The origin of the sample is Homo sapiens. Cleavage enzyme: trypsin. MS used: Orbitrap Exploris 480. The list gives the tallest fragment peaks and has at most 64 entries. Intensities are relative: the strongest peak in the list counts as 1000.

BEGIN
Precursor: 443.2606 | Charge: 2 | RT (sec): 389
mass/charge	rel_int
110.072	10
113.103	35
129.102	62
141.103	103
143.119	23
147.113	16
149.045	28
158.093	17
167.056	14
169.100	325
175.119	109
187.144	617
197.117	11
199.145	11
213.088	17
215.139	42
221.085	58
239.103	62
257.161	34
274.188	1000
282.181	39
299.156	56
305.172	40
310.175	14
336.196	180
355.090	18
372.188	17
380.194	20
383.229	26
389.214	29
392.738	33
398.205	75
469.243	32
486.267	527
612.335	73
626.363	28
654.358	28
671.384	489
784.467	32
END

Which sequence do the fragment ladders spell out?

In neutral form, the 2+ precursor at m/z 443.2606 has a mass of 884.507 Da.

y-ion ladder, read starting at the C-terminus, from H2O plus a proton (19.018):
y1 175.119: +156.101 = R
y2 274.188: +99.069 = V
y3 389.214: +115.026 = D
y4 486.267: +97.053 = P
y5 671.384: +185.117 = K(+57.02)
y6 784.467: +113.083 = L/I
End of the y ladder to MH+: 101.05 = T

b ladder, starting at 1.007 for a proton, read from the N-terminus:
b2 215.139: +214.132 = a gap that may be L/I + T (this step gives no order)
b(n) 612.335: +397.196 = a stretch of undetermined residues
Mass difference, last b ion to MH+ minus H2O: 255.17 = a gap that may be R + V (this step gives no order)

Peptide matched to the spectrum: TIK(+57.02)PDVR, computed mass 884.508 Da. The ladders do not distinguish L from I.

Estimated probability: 90%
Peak labels:
274.188,y2
187.144,a2
486.267,y4
671.384,y5
336.196,y5 2+
175.119,y1
398.205,internal-K(+57.02)PD
612.335,b5
215.139,b2
257.161,y2-NH3
392.738,y6 2+
784.467,y6
469.243,y4-NH3
389.214,y3
654.358,y5-NH3
383.229,b3-NH3
372.188,y3-NH3
213.088,internal-PD
158.093,y1-NH3